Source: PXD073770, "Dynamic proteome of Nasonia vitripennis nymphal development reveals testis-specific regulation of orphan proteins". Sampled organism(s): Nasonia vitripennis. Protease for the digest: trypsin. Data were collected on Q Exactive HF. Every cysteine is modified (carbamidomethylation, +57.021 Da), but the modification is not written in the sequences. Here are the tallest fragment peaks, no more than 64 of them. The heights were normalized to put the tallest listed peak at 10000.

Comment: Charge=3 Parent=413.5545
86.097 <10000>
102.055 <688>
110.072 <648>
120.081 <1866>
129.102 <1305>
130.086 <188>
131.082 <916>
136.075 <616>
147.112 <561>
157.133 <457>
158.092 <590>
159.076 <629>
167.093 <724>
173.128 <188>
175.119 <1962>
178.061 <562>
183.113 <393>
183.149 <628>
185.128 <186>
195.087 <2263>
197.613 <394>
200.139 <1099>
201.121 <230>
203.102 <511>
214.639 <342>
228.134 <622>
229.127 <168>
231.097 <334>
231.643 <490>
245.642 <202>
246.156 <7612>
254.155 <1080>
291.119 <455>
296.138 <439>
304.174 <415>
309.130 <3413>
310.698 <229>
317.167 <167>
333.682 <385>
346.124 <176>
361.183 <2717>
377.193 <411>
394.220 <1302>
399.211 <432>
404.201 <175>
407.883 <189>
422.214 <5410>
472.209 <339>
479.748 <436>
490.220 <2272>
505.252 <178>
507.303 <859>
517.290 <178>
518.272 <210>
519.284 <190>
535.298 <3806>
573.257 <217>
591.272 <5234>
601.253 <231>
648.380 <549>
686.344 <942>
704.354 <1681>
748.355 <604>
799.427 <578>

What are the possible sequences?
GHNILLTEDAR
Match confidence: 0.99

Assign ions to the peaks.
86.10 is immonium L/I, 102.06 is immonium E, 110.07 is immonium H, 158.09 is y1-NH3, 167.09 is a2, 175.12 is y1, 195.09 is b2, 200.14 is internal-NI-CO, 203.10 is internal-TE-CO, 228.13 is internal-NI, 229.13 is y2-NH3, 231.10 is internal-TE, 246.16 is y2, 291.12 is b3-H2O, 296.14 is y5²⁺, 309.13 is b3, 346.12 is internal-TED, 361.18 is y3, 394.22 is a4, 404.20 is b4-H2O, 422.21 is b4, 490.22 is y4, 507.30 is a5, 517.29 is b5-H2O, 518.27 is b5-NH3, 535.30 is b5, 573.26 is y5-H2O, 591.27 is y5, 648.38 is b6, 686.34 is y6-H2O, 704.35 is y6, 799.43 is y7-H2O

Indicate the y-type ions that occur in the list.
y1, y2, y3, y4, y5 and y6.

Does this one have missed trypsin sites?
Missed cleavages: none.

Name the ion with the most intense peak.
That's immonium L/I at m/z 86.097, in other words the immonium ion of leucine or isoleucine.

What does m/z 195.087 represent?
m/z 195.087 is labelled b2, which refers to the first 2 residues (GH), charge 1+.